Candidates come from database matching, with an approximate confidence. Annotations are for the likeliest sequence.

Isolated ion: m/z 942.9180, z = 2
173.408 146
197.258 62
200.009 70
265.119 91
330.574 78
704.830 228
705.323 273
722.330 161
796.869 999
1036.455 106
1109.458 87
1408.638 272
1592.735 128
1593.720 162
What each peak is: 722.330 y6+, 1036.455 y9+, 1408.638 y12+, 704.830 y12++, 1592.735 y14+, 796.869 y14++, 705.323 y6-NH3+, 265.119 a2+
Proposed peptides: {"YEPSPFQADQPFESKD": "90%"}
Modifications: none
Chemical formula: C85H117N19O30
Precursor mass error: +0.0 ppm
Share of listed intensity explained: 79%
Bond coverage: 4 of 15
From protein: citrate synthase (unknown stereospecificity) (gltA, A0A0D8FQN2)
Residues: 258-273
Organism: Ferrimicrobium acidiphilum
Measured neutral mass: 1883.821 Da

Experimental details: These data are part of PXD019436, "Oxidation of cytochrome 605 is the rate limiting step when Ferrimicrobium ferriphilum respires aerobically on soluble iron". In terms of species, the sample is from Ferrimicrobium acidiphilum DSM 19497. Sample details: strain: DSM 19497; material: cells. The proteins had been digested by trypsin. MS2 spectra: HCD, acquired on Orbitrap Fusion.